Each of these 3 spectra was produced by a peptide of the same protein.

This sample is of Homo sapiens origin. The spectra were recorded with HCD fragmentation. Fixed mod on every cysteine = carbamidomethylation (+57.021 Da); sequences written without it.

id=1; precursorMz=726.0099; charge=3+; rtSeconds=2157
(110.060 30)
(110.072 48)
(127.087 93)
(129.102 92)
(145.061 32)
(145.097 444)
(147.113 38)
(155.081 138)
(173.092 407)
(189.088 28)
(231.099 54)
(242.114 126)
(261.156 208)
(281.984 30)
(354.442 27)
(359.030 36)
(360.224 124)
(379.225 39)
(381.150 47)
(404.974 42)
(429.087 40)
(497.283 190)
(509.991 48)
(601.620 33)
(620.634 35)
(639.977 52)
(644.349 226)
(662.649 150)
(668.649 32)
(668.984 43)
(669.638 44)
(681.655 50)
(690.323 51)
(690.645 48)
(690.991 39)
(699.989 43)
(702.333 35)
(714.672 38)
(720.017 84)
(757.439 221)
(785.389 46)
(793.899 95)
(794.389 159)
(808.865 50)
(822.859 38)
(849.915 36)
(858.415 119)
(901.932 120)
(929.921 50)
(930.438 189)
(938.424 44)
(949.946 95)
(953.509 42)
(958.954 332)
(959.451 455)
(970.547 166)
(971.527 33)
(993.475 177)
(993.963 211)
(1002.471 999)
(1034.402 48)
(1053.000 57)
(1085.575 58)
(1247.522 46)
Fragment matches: y1+ +K = 147.11, y2+ +N = 261.16, y3+ +V = 360.22, y4+ +H = 497.28, y5+ +F = 644.35, y6+ +L = 757.44, y6++ = 379.23, y9+ +GGV = 970.55, y10+ +D = 1085.58, y14++ = 793.90, y15++ +E = 858.42, y16++ +S = 901.93, y17++ +G = 930.44, y18++ +G = 958.95, y19++ +S = 1002.47, y19+++ = 668.65, y20++ +T = 1053.00, y20+++ = 702.33, b2+ +AT = 173.09, y1-H2O+ = 129.10, y9-NH3+ = 953.51, y14-NH3++ = 785.39, y15-NH3++ = 849.92, y18-H2O++ = 949.95, y19-H2O++ = 993.48, y19-NH3++ = 993.96, b2-H2O+ = 155.08, b3-H2O+ = 242.11, a2+ = 145.10, prec-H2O+++ = 720.02, internal-SG = 145.06, internal-TS = 189.09, imm H = 110.07, y19+++ iso1 = 668.98, y18++ iso1 = 959.45
Putative peptide: ATSGGSEEEDKDGGVLFHVNK, 99%

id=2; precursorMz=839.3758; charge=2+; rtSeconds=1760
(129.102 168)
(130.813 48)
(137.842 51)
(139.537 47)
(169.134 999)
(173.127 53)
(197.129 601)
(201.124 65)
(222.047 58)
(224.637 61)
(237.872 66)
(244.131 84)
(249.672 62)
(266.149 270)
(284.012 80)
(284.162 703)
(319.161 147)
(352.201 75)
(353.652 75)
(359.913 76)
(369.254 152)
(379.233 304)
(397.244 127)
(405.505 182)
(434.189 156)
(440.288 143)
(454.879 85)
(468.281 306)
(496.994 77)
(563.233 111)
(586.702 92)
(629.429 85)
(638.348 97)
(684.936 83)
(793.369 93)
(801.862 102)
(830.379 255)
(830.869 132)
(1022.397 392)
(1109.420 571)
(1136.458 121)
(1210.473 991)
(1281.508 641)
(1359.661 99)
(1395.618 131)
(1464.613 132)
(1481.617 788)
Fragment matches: y3+ +KDG = 319.16, y4+ +D = 434.19, y5+ +E = 563.23, y10+ = 1022.40, y11+ +S = 1109.42, y12+ +T = 1210.47, y13+ +A = 1281.51, y15+ +SL = 1481.62, b2+ +PV = 197.13, b3+ +S = 284.16, b4+ +L = 397.24, b5+ +A = 468.28, b16++ = 801.86, y15-NH3+ = 1464.61, b3-H2O+ = 266.15, b4-H2O+ = 379.23, b7-H2O+ = 638.35, a2+ = 169.13, a5+ = 440.29, prec-H2O++ = 830.38, prec-NH3++ = 830.87, internal-SL-CO = 173.13, internal-SL = 201.12, internal-DK = 244.13
Putative peptide: PVSLATSGGSEEEDKDG, 99%

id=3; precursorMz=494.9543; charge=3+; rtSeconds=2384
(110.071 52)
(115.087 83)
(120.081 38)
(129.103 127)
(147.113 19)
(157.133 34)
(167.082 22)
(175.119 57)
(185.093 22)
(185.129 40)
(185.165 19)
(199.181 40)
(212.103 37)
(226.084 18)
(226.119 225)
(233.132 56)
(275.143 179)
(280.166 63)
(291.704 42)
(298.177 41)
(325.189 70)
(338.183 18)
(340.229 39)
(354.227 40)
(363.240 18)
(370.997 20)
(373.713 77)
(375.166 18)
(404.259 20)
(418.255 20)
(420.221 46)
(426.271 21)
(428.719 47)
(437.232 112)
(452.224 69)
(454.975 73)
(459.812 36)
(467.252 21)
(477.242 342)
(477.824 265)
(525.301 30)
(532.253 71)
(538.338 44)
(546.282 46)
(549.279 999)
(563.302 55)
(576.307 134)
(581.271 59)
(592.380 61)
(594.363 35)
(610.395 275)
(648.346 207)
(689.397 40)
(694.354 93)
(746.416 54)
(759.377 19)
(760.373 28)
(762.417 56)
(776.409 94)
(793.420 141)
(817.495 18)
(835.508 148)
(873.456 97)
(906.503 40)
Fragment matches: y1+ +R = 175.12, y2+ +Y = 338.18, y3+ +N = 452.22, y4+ +P = 549.28, y4++ = 275.14, y5+ +V = 648.35, y6+ +Q = 776.41, y7+ +P = 873.46, y7++ = 437.23, b2+ +LA = 185.13, b6+ = 610.40, b7++ +P = 354.23, b8+ +Q = 835.51, b8++ = 418.26, y4-NH3+ = 532.25, y6-NH3+ = 759.38, y7-NH3++ = 428.72, b6-H2O+ = 592.38, b8-H2O+ = 817.50, a2+ = 157.13, internal-PS-H2O = 167.08, internal-PS = 185.09, internal-PN = 212.10, internal-PQ = 226.12, internal-PSI-H2O = 280.17, internal-PSI = 298.18, internal-PQV = 325.19, internal-PNY = 375.17, internal-KPSI = 426.27
Putative peptide: LAKPSIPQVPNYR, 99%

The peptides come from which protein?
Tubulinyl-Tyr carboxypeptidase 2 (VASH2, Q86V25).

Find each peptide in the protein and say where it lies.
PVSLATSGGSEEEDKDG (29-45), ATSGGSEEEDKDGGVLFHVNK (33-53), LAKPSIPQVPNYR (90-102).

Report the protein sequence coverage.
Sequence coverage: 38/355 residues, 11%.